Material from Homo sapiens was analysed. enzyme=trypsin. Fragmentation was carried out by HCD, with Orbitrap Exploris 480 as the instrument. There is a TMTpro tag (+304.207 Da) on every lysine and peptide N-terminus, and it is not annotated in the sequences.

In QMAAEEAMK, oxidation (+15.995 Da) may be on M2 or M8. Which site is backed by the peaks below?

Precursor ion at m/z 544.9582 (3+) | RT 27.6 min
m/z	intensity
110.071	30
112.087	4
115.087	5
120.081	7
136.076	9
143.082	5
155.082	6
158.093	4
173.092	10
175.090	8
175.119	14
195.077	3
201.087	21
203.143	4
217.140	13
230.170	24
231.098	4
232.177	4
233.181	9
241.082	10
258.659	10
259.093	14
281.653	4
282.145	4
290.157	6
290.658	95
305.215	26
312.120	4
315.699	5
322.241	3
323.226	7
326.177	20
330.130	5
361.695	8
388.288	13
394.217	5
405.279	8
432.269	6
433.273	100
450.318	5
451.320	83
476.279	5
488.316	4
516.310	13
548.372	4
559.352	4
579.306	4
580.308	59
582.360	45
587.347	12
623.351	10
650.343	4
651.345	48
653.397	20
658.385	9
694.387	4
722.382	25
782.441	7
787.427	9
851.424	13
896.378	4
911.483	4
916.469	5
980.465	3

The modification sits at M2, so the peptide is QM[Oxidation]AAEEAMK. On the basis of b2 at 580.308, y2 at 582.360 and b3 at 651.345, the site that fits is M2, not M8.

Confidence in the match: 99%
Fragment matches: AA-CO internal 115.087; AA internal 143.082; AE-CO internal 173.092; AE internal 201.087; EE-CO internal 231.098; EE-H2O internal 241.082; EE internal 259.093; cleaved tag 305.215; AEE-H2O internal 312.120; AEE internal 330.130; a1 405.279; b1 433.273; y1 451.320; b2-CH4SO 516.310; b2 580.308; y2 582.360; b3-CH4SO 587.347; a3 623.351; b3 651.345; y3 653.397; b4-CH4SO 658.385; a4 694.387; b4 722.382; y4 782.441; b5-CH4SO 787.427; b5 851.424; y5 911.483; b6-CH4SO 916.469; b6 980.465